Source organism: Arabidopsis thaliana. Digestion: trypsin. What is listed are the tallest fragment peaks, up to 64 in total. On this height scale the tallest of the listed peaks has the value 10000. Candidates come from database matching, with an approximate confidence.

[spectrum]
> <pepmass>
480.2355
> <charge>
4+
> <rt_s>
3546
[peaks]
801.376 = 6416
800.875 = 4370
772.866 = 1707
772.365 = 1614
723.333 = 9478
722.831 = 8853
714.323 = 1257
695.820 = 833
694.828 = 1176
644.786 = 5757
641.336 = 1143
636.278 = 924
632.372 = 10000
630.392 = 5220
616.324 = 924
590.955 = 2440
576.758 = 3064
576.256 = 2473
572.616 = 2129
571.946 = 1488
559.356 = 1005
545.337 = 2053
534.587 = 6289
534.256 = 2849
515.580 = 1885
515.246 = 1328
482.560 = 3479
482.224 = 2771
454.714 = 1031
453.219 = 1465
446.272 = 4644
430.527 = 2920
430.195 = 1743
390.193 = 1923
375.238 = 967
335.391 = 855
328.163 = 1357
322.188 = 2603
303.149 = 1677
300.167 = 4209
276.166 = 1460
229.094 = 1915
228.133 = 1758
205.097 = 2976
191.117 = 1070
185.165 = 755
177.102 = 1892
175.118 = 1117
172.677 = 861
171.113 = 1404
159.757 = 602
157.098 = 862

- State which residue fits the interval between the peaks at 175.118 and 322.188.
  Gap: 147.070 | Match: phenylalanine (F) | Residue mass: 147.068

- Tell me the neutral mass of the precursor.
  Take the m/z, subtract 1.00728, multiply what remains by 4, and you get 1916.913 Da.

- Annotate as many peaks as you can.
  175.118 -> y1 +R; 322.188 -> y2 +F; 390.193 -> y6(2+); 454.714 -> y7(2+) +E; 576.256 -> y9(2+) +NE; 644.786 -> y10(2+) +H; 430.195 -> y10(3+); 722.831 -> y12(2+) +GV; 482.224 -> y12(3+); 772.365 -> y13(2+) +V; 515.246 -> y13(3+); 800.875 -> y14(2+) +G; 534.256 -> y14(3+); 571.946 -> y15(3+) +L; 590.955 -> y16(3+) +G; 205.097 -> b2 +FG; 636.278 -> y10-NH3(2+); 714.323 -> y12-NH3(2+); 300.167 -> b3-H2O; 177.102 -> a2; 228.133 -> int. GLG; 482.560 -> y12(3+) M+1; 515.580 -> y13(3+) M+1; 576.758 -> y9(2+) M+1; 723.333 -> y12(2+) M+1; 772.866 -> y13(2+) M+1; 801.376 -> y14(2+) M+1

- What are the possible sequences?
  FGLGVGVHNEEGRDEFR
Estimated probability: 99%

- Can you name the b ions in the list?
  b2.

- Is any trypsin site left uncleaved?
  1 missed: after R13.

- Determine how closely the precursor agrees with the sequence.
  The m/z calculates to 480.2355, so the error is 0.0 ppm.